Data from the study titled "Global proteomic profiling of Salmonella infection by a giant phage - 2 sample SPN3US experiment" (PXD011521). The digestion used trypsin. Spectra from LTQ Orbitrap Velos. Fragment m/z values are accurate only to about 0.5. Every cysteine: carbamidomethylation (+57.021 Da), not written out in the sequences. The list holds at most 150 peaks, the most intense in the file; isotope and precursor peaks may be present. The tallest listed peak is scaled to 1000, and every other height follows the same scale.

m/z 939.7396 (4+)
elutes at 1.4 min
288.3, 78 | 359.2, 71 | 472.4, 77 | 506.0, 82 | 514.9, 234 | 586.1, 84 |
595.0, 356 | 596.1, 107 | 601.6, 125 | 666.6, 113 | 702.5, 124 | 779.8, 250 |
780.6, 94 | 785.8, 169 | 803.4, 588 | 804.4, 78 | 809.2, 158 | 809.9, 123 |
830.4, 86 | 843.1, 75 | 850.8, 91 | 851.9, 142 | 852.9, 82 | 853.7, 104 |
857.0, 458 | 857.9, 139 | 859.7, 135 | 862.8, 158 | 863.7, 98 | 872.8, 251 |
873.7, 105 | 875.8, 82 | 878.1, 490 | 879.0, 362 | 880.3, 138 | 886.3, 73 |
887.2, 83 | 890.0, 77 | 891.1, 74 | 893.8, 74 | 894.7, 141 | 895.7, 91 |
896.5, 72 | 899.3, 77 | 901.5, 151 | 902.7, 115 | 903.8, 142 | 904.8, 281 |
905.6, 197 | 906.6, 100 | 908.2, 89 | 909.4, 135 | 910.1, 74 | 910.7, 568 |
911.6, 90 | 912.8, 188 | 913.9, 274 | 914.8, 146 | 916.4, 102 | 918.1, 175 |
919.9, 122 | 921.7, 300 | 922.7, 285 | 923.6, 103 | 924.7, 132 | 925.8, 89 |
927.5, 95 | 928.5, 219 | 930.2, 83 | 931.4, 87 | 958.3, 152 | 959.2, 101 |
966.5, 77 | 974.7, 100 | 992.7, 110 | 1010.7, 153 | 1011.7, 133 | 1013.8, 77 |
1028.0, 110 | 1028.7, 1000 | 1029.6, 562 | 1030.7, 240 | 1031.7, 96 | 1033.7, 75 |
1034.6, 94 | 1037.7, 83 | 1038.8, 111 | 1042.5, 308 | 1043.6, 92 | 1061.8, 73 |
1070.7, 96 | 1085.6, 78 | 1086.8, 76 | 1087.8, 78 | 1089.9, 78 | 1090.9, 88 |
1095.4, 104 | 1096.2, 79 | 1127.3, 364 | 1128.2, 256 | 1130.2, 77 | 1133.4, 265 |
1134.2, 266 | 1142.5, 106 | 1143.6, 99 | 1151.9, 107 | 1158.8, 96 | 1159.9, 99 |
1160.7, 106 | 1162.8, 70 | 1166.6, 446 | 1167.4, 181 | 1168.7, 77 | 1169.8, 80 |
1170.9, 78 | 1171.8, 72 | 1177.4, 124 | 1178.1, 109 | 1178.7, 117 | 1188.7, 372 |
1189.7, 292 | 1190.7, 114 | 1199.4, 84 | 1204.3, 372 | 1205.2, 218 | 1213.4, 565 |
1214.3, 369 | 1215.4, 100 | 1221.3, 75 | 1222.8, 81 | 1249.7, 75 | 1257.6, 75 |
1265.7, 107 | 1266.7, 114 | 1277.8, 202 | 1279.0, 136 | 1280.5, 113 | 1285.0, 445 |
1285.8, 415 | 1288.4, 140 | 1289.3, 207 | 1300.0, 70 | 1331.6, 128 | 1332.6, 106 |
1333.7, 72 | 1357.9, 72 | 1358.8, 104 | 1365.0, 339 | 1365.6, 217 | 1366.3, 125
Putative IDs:
1) GNVVNLSLGFSHPVDHQLPAGITAE[Methyl]CPTQTEIVLK | leaning, 75%
2) GNVINLSLGFSHPVDHQLPAGITAECPTQTEIVLK | doubtful, 10%
The fragments do not clearly separate these candidates.
Neutral mass: 3754.929 Da
Ion assignments (first sequence): 359.2 -> y3; 472.4 -> y4; 595.0 -> y10 2+; 702.5 -> y6; 830.4 -> y7; 857.0 -> b25 3+; 901.5 -> b17 2+; 921.7 -> y17 2+; 931.4 -> y8; 958.3 -> b18 2+; 1028.7 -> y9; 1029.6 -> y9 M+1; 1042.5 -> y19 2+ or b20 2+; 1070.7 -> b21 2+; 1127.3 -> b22 2+; 1162.8 -> y32 3+; 1166.6 -> b33 3+; 1188.7 -> y10; 1189.7 -> y10 M+1; 1204.3 -> b34 3+ or b24-H2O 2+; 1213.4 -> b24 2+; 1285.0 -> b25 2+; 1331.6 -> y11; 1332.6 -> y11 M+1; 1365.0 -> b26 2+